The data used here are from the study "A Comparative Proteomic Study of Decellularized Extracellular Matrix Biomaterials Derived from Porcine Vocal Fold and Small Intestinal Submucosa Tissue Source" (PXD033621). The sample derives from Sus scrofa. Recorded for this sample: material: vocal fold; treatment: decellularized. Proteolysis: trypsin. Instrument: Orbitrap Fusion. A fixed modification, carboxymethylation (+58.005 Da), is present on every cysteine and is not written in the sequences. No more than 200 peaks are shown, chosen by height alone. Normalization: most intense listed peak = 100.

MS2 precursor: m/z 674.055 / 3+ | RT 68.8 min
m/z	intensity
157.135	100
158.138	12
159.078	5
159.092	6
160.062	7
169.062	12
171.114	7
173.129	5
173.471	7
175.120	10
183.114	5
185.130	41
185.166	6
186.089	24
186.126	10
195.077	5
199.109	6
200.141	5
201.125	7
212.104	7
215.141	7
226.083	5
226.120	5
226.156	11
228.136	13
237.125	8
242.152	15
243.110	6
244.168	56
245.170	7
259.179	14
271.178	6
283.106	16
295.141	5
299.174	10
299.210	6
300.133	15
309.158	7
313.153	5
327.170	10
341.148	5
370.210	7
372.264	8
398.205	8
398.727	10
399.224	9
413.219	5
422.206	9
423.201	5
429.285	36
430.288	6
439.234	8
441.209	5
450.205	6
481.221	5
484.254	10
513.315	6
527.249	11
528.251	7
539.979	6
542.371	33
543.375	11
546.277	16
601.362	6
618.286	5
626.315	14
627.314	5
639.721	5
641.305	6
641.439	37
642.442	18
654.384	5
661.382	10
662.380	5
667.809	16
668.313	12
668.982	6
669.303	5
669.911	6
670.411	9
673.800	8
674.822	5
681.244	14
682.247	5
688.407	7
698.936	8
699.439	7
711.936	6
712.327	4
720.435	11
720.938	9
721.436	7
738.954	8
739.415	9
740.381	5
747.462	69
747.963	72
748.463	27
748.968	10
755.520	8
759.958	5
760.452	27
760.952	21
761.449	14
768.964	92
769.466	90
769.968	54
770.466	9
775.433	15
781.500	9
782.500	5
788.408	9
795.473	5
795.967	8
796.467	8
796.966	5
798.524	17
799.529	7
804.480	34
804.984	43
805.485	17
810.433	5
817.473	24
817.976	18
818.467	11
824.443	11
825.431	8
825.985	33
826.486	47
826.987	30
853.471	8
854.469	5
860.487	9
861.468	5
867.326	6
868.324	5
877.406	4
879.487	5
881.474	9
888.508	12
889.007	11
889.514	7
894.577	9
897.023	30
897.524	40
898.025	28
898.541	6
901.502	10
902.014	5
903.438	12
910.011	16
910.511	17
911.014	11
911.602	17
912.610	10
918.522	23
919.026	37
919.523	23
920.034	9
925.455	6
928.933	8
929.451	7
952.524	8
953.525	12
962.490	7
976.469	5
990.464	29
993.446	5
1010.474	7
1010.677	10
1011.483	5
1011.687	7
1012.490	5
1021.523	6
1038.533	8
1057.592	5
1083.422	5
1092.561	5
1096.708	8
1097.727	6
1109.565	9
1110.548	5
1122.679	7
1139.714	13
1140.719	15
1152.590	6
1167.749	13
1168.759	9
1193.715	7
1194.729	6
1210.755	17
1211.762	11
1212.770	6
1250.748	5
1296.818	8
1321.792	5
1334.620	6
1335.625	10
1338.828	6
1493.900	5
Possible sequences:
  ALGQNPTQAEVLR[Deamidated]VLGKPK - probable, 90%
Matched intensity: 54%; Cleavages seen: 16 of 18; Measured neutral mass: 2019.143 Da
Annotated peaks: {"244.168": "y2", "372.264": "y3", "429.285": "y4", "542.371": "y5", "641.439": "y6", "798.524": "y7", "911.602": "y8", "1010.677": "y9", "1139.714": "y10", "1210.755": "y11", "1338.828": "y12", "669.911": "y12 2+", "720.435": "y13 2+", "768.964": "y14 2+", "825.985": "y15 2+", "918.522": "y17 2+", "185.130": "b2", "242.152": "b3", "370.210": "b4", "484.254": "b5", "1109.565": "b11", "226.156": "y2-H2O", "781.500": "y7-NH3", "894.577": "y8-NH3", "1122.679": "y10-NH3", "1193.715": "y11-NH3", "1321.792": "y12-NH3", "759.958": "y14-H2O 2+", "760.452": "y14-NH3 2+", "817.473": "y15-NH3 2+", "910.011": "y17-NH3 2+", "157.135": "a2", "171.114": "LG internal", "186.089": "GQ internal", "186.126": "GK internal", "199.109": "PT internal", "212.104": "NP internal", "243.110": "QN internal", "271.178": "LR[Deamidated] internal", "295.141": "NPT-H2O internal", "299.174": "LGQ internal", "299.210": "LGK internal", "300.133": "GQN internal", "309.158": "PTQ-H2O internal", "313.153": "NPT internal", "327.170": "PTQ internal", "398.205": "PTQA internal", "413.219": "LGQN internal", "441.209": "QNPT internal", "527.249": "PTQAE internal", "626.315": "PTQAEV internal", "158.138": "a2 iso1", "245.170": "y2 iso1", "430.288": "y4 iso1", "528.251": "PTQAE internal iso1", "543.375": "y5 iso1", "627.314": "PTQAEV internal iso1", "642.442": "y6 iso1", "670.411": "y12 2+ iso1", "720.938": "y13 2+ iso1", "721.436": "y13 2+ iso2", "760.952": "y14-NH3 2+ iso1", "761.449": "y14-NH3 2+ iso2", "769.466": "y14 2+ iso1", "769.968": "y14 2+ iso2", "770.466": "y14 2+ iso3", "782.500": "y7-NH3 iso1", "799.529": "y7 iso1", "817.976": "y15-NH3 2+ iso1", "826.486": "y15 2+ iso1", "826.987": "y15 2+ iso2", "910.511": "y17-NH3 2+ iso1", "911.014": "y17-NH3 2+ iso2", "912.610": "y8 iso1", "919.026": "y17 2+ iso1", "919.523": "y17 2+ iso2", "1011.687": "y9 iso1", "1140.719": "y10 iso1", "1194.729": "y11-NH3 iso1", "1211.762": "y11 iso1", "1212.770": "y11 iso2"}